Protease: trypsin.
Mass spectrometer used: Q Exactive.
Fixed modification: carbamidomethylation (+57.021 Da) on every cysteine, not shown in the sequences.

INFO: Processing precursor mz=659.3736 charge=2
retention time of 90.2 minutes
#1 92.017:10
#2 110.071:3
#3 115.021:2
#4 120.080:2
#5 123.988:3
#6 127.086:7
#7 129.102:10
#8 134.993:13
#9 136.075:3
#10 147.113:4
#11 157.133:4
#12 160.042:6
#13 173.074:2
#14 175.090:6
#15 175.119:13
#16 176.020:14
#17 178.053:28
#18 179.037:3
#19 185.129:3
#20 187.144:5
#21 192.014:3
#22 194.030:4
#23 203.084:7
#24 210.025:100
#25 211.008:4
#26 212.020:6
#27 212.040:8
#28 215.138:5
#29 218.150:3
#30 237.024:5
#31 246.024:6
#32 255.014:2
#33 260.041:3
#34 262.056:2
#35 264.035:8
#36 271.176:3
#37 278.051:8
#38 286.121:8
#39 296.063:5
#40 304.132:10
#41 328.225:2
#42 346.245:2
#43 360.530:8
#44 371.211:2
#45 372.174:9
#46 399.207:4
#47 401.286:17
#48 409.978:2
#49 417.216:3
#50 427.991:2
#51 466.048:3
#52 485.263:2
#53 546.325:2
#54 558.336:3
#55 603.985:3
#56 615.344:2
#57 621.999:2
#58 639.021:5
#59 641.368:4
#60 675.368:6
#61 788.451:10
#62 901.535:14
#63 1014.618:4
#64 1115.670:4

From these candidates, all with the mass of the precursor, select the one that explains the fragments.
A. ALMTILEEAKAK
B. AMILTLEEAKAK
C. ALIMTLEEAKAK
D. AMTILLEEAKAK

D; AMTILLEEAKAK. In terms of matched b and y ions, the counts are 9 for A, 9 for B, 7 for C and 13 for D.

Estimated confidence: 99%
Peak annotations: 129.102 [y1-H2O]; 147.113 [y1]; 175.090 [a2]; 203.084 [b2]; 218.150 [y2]; 286.121 [b3-H2O]; 304.132 [b3]; 346.245 [y3]; 399.207 [b4-H2O]; 417.216 [b4]; 546.325 [y5]; 558.336 [y10++]; 615.344 [y11-NH3++]; 675.368 [y6]; 788.451 [y7]; 901.535 [y8]; 1014.618 [y9]; 1115.670 [y10]